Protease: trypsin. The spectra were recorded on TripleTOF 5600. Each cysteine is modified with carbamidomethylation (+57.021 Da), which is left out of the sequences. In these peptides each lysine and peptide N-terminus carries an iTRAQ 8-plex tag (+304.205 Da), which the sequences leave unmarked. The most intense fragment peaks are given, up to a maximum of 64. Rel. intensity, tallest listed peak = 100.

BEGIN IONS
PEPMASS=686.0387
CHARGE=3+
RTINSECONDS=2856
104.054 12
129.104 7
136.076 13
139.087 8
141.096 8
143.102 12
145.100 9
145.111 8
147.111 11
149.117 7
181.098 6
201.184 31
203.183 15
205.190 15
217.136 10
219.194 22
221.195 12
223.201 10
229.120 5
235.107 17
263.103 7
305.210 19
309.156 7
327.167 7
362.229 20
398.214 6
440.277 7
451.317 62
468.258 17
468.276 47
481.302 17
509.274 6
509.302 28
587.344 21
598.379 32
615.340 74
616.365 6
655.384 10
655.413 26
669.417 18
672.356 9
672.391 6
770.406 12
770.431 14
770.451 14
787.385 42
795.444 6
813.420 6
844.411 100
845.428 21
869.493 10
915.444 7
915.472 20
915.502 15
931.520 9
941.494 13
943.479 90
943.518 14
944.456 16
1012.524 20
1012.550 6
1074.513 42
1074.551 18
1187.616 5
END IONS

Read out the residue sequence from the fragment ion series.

Since the precursor at m/z 686.0387 has charge 3+, its neutral mass is 2055.094 Da.

Reading from the C-terminal end, the y series starts at water plus a proton (19.018):
y1 451.317: +432.299 = K(+304.21)
y2 598.379: +147.062 = F
y3 655.413: +57.034 = G
y4 770.431: +115.018 = D
y5 869.493: +99.062 = V
Remainder from the last y ion to MH+: 1186.61 = residues left unassigned

b-ion ladder, read starting at the N-terminus, from a single proton (1.007):
b1 362.229: +361.222 = G with the terminal +304.21
b2 509.302: +147.073 = F
b3 672.356: +163.054 = Y
b4 787.385: +115.029 = D
b5 844.411: +57.026 = G
b6 943.479: +99.068 = V
b7 1074.513: +131.034 = M
b8 1187.616: +113.103 = L/I

We match the spectrum to GFYDGVMLVDGFK, calculated mass 2055.096 Da. The mass differences alone cannot distinguish L from I.

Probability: 0.99
Peak assignments:
104.054	M immonium
136.076	Y immonium
305.210	intact tag
362.229	b1
451.317	y1
481.302	a2
509.302	b2
598.379	y2
655.413	y3
672.356	b3
770.431	y4
787.385	b4
844.411	b5
869.493	y5
943.479	b6
1074.513	b7
1187.616	b8